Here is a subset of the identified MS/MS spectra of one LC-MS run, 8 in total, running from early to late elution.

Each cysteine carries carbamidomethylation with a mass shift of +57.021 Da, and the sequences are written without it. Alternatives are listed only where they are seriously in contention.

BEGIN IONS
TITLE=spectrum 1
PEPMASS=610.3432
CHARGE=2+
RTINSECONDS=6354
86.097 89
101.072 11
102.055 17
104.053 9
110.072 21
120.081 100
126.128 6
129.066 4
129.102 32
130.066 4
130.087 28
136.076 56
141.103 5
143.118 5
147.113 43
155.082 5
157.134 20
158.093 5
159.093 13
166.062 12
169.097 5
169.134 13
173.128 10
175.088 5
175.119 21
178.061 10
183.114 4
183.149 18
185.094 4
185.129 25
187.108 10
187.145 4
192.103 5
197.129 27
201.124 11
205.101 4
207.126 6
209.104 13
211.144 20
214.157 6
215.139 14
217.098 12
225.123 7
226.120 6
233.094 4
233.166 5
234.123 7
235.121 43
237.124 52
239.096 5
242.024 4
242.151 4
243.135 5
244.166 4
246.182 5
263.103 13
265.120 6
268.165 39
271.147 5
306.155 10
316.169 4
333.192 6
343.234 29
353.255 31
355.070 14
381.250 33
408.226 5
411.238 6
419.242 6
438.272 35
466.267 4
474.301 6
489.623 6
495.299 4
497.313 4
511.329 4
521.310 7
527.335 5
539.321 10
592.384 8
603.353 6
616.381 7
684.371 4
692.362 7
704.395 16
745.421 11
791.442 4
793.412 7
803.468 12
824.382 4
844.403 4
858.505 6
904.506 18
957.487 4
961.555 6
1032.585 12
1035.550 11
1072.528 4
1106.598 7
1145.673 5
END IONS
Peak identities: 86.10 is immonium L/I | 185.13 is b2 | 175.12 is y1 | 157.13 is a2 | 904.51 is y8 | 102.06 is immonium E | 704.40 is y6 | 803.47 is y7 | 1035.55 is y9 | 104.05 is immonium M | 1106.60 is y10 | 603.35 is y5 | 474.30 is y4 | 158.09 is y1-NH3 | 316.17 is b3
Candidate sequences:
1. IAMTVTESLVR: very high, 99%
Modified residues: none | Elemental formula: C52H94N14O17S | Calculated monoisotopic mass: 1218.6642 Da | Species: Caenorhabditis elegans

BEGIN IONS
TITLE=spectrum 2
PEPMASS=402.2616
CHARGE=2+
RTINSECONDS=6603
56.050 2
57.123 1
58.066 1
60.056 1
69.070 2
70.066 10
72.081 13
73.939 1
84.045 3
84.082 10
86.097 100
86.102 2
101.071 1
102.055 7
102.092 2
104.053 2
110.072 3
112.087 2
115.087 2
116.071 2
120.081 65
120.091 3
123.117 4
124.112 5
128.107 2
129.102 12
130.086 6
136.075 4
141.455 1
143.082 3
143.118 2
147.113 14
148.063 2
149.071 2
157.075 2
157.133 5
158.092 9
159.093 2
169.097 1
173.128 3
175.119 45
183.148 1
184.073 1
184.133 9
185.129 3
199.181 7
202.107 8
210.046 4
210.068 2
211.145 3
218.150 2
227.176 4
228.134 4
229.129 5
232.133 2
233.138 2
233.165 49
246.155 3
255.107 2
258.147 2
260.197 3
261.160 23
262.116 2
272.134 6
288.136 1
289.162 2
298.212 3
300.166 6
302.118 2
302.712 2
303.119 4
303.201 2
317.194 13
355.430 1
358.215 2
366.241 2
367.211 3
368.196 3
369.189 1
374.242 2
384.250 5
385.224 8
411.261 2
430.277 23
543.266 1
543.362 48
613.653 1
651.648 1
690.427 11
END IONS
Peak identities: 86.10 is immonium L/I | 120.08 is immonium F | 233.17 is a2 | 543.36 is y5 | 175.12 is y1 | 430.28 is y4 | 261.16 is b2 | 317.19 is y3 | 690.43 is y6 | 158.09 is y1-NH3 | 199.18 is internal LL-CO | 300.17 is y3-NH3 | 229.13 is y2-NH3 | 157.13 is internal LA-CO | 227.18 is internal LL | 185.13 is internal LA | 246.16 is y2 | 298.21 is internal LLA | 143.08 is internal AA | 115.09 is internal AA-CO | 112.09 is immonium R-NH3 | 374.24 is b3
Candidate sequences:
1. LFLLAAR: very high, 98%
Modified residues: none | Elemental formula: C39H66N10O8 | Calculated monoisotopic mass: 802.5065 Da

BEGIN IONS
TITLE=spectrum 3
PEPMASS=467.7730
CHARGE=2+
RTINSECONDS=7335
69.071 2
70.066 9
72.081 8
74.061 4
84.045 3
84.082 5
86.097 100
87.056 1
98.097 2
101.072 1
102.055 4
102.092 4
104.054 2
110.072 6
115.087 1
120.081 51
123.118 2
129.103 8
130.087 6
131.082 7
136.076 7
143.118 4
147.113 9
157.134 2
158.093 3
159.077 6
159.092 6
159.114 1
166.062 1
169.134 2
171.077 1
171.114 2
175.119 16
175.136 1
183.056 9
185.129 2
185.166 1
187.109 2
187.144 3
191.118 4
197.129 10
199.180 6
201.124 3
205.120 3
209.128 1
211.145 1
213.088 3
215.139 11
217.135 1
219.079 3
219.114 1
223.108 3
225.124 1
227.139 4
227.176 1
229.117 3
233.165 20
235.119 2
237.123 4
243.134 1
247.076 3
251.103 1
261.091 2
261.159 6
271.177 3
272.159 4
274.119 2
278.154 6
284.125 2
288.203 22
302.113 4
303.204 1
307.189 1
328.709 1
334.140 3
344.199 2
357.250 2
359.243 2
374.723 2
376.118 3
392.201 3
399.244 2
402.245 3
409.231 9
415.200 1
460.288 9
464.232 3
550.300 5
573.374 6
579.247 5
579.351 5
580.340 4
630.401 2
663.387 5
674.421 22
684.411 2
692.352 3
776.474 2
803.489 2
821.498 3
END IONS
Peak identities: 86.10 is immonium L/I | 120.08 is immonium F | 288.20 is y2 | 175.12 is y1 | 131.08 is a2 | 159.08 is b2 | 550.30 is y4 | 663.39 is y5 | 272.16 is b3 | 271.18 is y2-NH3 | 158.09 is y1-NH3 | 776.47 is y6
Candidate sequences:
1. SALIFDIR: very high, 98%
Modified residues: none | Elemental formula: C43H71N11O12 | Calculated monoisotopic mass: 933.5284 Da

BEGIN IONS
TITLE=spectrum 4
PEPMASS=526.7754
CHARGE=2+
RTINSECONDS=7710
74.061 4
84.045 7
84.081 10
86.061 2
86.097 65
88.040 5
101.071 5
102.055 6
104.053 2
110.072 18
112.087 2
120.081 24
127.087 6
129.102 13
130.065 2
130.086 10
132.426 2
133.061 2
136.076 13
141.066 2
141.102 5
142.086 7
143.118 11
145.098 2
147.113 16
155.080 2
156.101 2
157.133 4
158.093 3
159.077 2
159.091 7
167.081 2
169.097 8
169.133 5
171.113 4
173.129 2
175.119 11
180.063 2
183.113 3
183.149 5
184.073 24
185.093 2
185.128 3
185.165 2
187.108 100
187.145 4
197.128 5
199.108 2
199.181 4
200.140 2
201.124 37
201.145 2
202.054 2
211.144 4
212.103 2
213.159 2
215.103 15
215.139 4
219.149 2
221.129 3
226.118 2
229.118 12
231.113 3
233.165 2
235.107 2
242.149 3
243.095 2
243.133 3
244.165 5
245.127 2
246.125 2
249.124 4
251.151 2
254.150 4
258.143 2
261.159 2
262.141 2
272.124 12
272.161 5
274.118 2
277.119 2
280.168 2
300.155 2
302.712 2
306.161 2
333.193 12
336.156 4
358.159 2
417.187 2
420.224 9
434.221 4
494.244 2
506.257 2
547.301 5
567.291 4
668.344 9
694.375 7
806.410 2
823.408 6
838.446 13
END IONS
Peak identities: 187.11 is a2 | 86.10 is immonium L/I | 120.08 is immonium F | 147.11 is y1 | 215.10 is b2 | 129.10 is y1-H2O | 838.45 is y7 | 272.12 is b3 | 333.19 is y2 | 143.12 is internal GI-CO | 130.09 is y1-NH3 | 84.08 is immonium K-NH3 | 668.34 is y5 | 420.22 is y3 | 159.09 is immonium W | 88.04 is a1 | 272.16 is internal GIT | 197.13 is internal IT-H2O | 567.29 is y4 | 215.14 is internal IT | 249.12 is internal TF | 171.11 is internal GI | 74.06 is immonium T | 187.15 is internal IT-CO | 336.16 is internal TFS | 254.15 is internal GIT-H2O | 221.13 is internal TF-CO | 231.11 is internal TF-H2O | 235.11 is internal FS | 274.12 is internal SW | 246.13 is internal SW-CO
Candidate sequences:
1. DVGITFSWK: very high, 99%
Modified residues: none | Elemental formula: C50H73N11O14 | Calculated monoisotopic mass: 1051.5338 Da | Species: Caenorhabditis elegans

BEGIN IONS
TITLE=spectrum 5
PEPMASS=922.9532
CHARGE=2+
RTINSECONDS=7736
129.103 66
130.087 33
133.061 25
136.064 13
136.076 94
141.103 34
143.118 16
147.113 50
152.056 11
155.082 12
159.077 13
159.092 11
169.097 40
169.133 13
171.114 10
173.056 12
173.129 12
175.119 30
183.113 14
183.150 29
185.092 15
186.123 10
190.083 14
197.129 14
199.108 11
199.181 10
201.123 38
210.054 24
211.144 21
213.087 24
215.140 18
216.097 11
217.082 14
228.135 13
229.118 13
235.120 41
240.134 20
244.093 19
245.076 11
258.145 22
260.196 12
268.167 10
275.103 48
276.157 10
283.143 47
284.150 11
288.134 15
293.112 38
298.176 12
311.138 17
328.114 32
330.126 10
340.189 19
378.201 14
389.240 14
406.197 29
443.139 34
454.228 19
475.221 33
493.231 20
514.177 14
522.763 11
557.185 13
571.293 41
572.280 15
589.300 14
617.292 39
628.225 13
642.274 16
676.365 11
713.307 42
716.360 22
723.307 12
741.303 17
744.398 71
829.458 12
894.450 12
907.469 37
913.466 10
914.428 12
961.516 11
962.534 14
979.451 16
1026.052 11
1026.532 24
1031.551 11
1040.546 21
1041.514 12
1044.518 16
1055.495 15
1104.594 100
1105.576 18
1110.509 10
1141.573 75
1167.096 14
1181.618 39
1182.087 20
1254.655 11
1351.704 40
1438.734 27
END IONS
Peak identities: 1104.59 is y9 | 136.08 is immonium Y | 129.10 is y1-H2O | 147.11 is y1 | 713.31 is a8 | 169.10 is b2 | 617.29 is internal PIENY | 141.10 is a2 | 443.14 is internal PDDD | 130.09 is y1-NH3 | 328.11 is internal PDD | 258.15 is y2-H2O | 716.36 is internal PIENYV | 340.19 is internal PIE | 454.23 is internal PIEN | 741.30 is b8 | 389.24 is y3 | 514.18 is b5 | 557.19 is internal PDDDGG | 628.23 is b7 | 228.14 is internal GGI | 894.45 is y7 | 914.43 is parent-NH3^2 | 723.31 is b8-H2O | 276.16 is y2 | 268.17 is internal GIP
Candidate sequences:
1. APDDDGGIPIENYVIEK: very high, 99%
Modified residues: none | Elemental formula: C81H125N19O30 | Calculated monoisotopic mass: 1843.8840 Da | Species: Caenorhabditis elegans

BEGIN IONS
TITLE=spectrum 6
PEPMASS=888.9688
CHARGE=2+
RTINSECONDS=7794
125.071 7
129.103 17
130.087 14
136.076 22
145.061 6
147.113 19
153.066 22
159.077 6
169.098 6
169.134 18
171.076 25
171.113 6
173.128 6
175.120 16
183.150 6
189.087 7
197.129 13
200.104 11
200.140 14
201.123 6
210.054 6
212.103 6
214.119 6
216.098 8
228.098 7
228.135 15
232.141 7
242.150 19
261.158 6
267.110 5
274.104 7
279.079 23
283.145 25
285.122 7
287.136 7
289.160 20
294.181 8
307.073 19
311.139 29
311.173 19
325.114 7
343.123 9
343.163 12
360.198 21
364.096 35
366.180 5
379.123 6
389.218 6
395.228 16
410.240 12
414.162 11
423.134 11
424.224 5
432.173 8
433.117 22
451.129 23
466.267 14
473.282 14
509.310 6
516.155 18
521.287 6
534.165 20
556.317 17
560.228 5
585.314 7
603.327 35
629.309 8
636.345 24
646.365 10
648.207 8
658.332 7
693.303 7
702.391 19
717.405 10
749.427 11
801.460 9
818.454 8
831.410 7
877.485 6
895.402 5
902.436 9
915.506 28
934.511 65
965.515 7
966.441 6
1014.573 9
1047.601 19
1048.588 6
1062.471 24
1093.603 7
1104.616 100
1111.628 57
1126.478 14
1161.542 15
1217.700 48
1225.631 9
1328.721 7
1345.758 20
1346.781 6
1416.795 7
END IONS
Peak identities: 1104.62 is y11 | 934.51 is y9 | 1217.70 is y12 | 636.35 is y6 | 136.08 is immonium Y | 360.20 is y4 | 289.16 is y3 | 1345.76 is y13 | 242.15 is internal LAG | 1047.60 is y10 | 175.12 is y1 | 228.14 is internal GLG | 473.28 is y5 | 414.16 is b5-H2O | 749.43 is y7 | 343.12 is b4-H2O | 432.17 is b5 | 274.10 is b3 | 1416.80 is y14 | 232.14 is y2 | 287.14 is internal SAQ | 1328.72 is y13-NH3 | 877.49 is y8 | 145.06 is a2 | 560.23 is b6
Candidate sequences:
1. GDTSAQLGLGQIYLAGGR: very high, 99%
Modified residues: none | Elemental formula: C76H125N23O26 | Calculated monoisotopic mass: 1775.9166 Da | Species: Caenorhabditis elegans

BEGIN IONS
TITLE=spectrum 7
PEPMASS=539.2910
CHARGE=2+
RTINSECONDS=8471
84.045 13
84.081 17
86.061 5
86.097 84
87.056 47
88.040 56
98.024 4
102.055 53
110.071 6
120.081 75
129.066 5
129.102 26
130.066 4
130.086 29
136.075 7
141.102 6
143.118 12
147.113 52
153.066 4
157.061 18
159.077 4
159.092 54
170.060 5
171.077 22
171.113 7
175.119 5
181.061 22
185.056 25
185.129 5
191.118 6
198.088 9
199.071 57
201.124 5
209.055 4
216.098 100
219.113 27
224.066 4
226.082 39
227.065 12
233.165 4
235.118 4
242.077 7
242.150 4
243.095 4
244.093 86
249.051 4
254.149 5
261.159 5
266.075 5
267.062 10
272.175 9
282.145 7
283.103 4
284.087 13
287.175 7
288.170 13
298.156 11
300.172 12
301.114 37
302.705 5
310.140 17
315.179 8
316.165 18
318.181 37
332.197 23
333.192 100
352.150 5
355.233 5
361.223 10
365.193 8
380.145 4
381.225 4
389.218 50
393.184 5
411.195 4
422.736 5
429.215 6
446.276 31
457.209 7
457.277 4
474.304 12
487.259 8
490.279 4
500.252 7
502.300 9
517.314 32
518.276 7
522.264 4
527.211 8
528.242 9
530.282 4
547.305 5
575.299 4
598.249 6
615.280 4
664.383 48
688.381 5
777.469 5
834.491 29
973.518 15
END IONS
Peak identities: 216.10 is a2 | 333.19 is y2 | 244.09 is b2 | 86.10 is immonium L/I | 120.08 is immonium F | 159.09 is immonium W | 102.06 is immonium E | 147.11 is y1 | 389.22 is internal GIFA | 664.38 is y5 | 87.06 is a1 | 226.08 is b2-H2O | 318.18 is internal GIF | 301.11 is b3 | 517.31 is y4 | 446.28 is y3 | 834.49 is y7 | 130.09 is y1-NH3 | 219.11 is internal FA | 129.10 is y1-H2O | 332.20 is internal IFA | 316.17 is y2-NH3 | 84.08 is immonium K-NH3 | 84.05 is immonium E-H2O | 284.09 is b3-NH3 | 227.07 is b2-NH3 | 300.17 is internal LW | 143.12 is internal GI-CO | 272.18 is internal LW-CO | 315.18 is y2-H2O | 518.28 is internal FALW | 171.11 is internal GI | 191.12 is internal FA-CO | 185.13 is internal AL | 261.16 is internal IF | 777.47 is y6 | 615.28 is b6-NH3 | 530.28 is parent-H2O^2 | 283.10 is b3-H2O | 233.17 is internal IF-CO
Candidate sequences:
1. NEGIFALWK: very high, 99%
Modified residues: none | Elemental formula: C52H76N12O13 | Calculated monoisotopic mass: 1076.5655 Da | Species: Caenorhabditis elegans

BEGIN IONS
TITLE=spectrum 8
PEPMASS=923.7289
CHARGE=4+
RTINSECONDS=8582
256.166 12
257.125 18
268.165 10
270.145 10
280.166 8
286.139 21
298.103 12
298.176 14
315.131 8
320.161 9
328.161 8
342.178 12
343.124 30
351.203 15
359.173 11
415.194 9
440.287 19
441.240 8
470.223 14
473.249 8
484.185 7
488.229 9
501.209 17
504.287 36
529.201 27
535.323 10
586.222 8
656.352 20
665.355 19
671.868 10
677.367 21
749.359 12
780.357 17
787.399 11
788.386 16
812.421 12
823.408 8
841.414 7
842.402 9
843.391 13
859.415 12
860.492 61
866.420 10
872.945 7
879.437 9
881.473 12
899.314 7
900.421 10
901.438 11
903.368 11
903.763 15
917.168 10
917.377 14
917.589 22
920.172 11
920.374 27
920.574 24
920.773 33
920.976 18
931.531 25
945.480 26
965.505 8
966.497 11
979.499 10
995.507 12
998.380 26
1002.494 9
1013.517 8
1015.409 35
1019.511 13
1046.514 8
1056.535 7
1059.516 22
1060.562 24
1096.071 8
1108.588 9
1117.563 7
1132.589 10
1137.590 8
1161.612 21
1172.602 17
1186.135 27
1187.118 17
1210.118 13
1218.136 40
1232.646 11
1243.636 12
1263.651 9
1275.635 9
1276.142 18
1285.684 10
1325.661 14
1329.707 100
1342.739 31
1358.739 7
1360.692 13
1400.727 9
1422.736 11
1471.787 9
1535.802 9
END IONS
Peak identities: 1218.14 is y22^2 | 504.29 is y4 | 1186.14 is y22-CH4SO^2 | 1059.52 is y10 | 440.29 is y4-CH4SO | 1276.14 is y23^2+i | 1172.60 is y11 | 788.39 is b8 | 298.18 is b3-H2O | 1360.69 is y25^2 | 859.42 is b9 | 812.42 is y22^3 | 901.44 is y8 | 1422.74 is y13 | 787.40 is y7 | 1285.68 is y12 | 842.40 is b9-NH3 | 1002.49 is y9 | 1535.80 is y14 | 1275.64 is y23^2 | 965.51 is y18^2 | 1096.07 is y20^2 | 1358.74 is y13-CH4SO | 841.41 is b9-H2O
Candidate sequences:
1. LTTESANAAIAVDPFNFSAHVLHLLGTNGPEPM[+15.9949]IK: high, 90%
Modified residues: oxidation on M33 | Elemental formula: C165H259N43O51S | Calculated monoisotopic mass: 3690.8716 Da | Species: Caenorhabditis elegans

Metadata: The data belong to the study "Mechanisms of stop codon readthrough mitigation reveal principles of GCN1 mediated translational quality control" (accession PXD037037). Species in the dataset: Caenorhabditis elegans and Homo sapiens. The protein sample was treated with trypsin for digestion. The mass spectrometer used was Q Exactive HF, with HCD as the fragmentation method.